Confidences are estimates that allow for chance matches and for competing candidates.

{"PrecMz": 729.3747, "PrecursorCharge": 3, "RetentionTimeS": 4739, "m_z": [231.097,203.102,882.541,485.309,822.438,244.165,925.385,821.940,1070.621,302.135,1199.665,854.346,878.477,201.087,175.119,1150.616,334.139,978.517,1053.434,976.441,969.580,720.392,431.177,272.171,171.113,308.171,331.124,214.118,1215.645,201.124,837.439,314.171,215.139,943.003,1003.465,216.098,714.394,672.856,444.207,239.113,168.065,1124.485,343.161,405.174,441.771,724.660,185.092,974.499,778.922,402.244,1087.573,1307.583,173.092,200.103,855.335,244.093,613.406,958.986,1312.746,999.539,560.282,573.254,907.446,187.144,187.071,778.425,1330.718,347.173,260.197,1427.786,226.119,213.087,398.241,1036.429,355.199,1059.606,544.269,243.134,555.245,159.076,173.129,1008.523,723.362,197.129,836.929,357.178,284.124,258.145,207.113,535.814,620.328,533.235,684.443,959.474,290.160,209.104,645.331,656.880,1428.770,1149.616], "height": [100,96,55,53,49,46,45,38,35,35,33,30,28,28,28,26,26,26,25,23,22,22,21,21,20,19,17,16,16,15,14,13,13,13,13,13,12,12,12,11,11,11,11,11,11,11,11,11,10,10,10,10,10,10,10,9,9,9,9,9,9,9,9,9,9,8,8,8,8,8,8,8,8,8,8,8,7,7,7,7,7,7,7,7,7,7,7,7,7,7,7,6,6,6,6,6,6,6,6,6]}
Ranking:
1. TEAELSQDLETSPTAKPQIK (prob. 99%)
Elemental formula: C93H156N24O36
Monoisotopic mass: 2185.1114 Da
Error: -4.2 ppm
Matched intensity: 55%
Bonds covered: 15 of 19
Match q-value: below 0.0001
Protein: Centrosome-associated protein 350 (CEP350, Q5VT06)
Residues: 2104-2123
Taxon: Homo sapiens
Measured neutral mass: 2185.102 Da
Peak labels:
m/z 173.09: internal TA
m/z 173.13: internal LS-CO
m/z 185.09: internal SP
m/z 201.09: internal EA
m/z 201.12: internal LS
m/z 203.10: a2
m/z 213.09: b2-H2O
m/z 215.14: internal EL-CO
m/z 216.10: internal SQ
m/z 226.12: internal PQ
m/z 231.10: b2
m/z 243.13: internal EL
m/z 244.09: internal QD
m/z 260.20: y2
m/z 284.12: b3-H2O
m/z 302.14: b3
m/z 314.17: internal AEL
m/z 331.12: internal SQD
m/z 357.18: internal QDL
m/z 398.24: internal PTAK
m/z 431.18: b4
m/z 441.77: y8²⁺
m/z 444.21: internal LSQD
m/z 485.31: y4
m/z 535.81: y10²⁺
m/z 544.27: b5
m/z 613.41: y5
m/z 656.88: y12²⁺
m/z 684.44: y6
m/z 714.39: y13²⁺
m/z 778.43: y14²⁺
m/z 778.92: y14²⁺+i
m/z 821.94: y15²⁺
m/z 822.44: y15²⁺+i
m/z 878.48: y16²⁺
m/z 882.54: y8
m/z 943.00: y17²⁺
m/z 969.58: y9
m/z 978.52: y18²⁺
m/z 1070.62: y10
m/z 1199.67: y11
m/z 1312.75: y12
m/z 1427.79: y13

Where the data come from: Species in the dataset: Homo sapiens and Mus musculus. Cleaved with trypsin. Recorded on Q Exactive.